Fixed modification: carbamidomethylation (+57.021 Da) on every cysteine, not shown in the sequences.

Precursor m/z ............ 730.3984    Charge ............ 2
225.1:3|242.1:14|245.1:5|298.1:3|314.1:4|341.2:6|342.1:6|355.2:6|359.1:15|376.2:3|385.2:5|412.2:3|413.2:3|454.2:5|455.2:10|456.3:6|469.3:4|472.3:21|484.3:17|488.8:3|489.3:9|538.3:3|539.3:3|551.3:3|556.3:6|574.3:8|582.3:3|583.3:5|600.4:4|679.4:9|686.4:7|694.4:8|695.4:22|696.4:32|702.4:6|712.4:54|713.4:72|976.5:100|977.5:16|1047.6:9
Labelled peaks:
* 551.3 = y5
* 679.4 = y6
* 976.5 = y9
* 488.8 = y9^2
* 1047.6 = y10
* 413.2 = b4
* 484.3 = b5
* 314.1 = y3-NH3
* 385.2 = a4
* 977.5 = y9 13C
Candidate: VAELAPSLQGYGVR
Match probability: 0.90
Other candidates: none close
Chemical formula: C65H106N18O20
Share of listed intensity explained: 32%
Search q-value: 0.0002
Protein: dITP/XTP pyrophosphatase (BAE27_09150, A0A1E7YLV0)
Observed mass: 1458.782 Da
Residues whose order the peaks leave open: V1-L4, P6-L8, G10-R14

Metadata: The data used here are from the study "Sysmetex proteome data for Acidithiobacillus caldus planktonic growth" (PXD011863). Species of origin: Acidithiobacillus caldus. Experimental condition: material: planktonic cells. Digest: trypsin. Analysis was carried out on LTQ Orbitrap Elite. The fragment scans are low resolution (about ±0.5 m/z).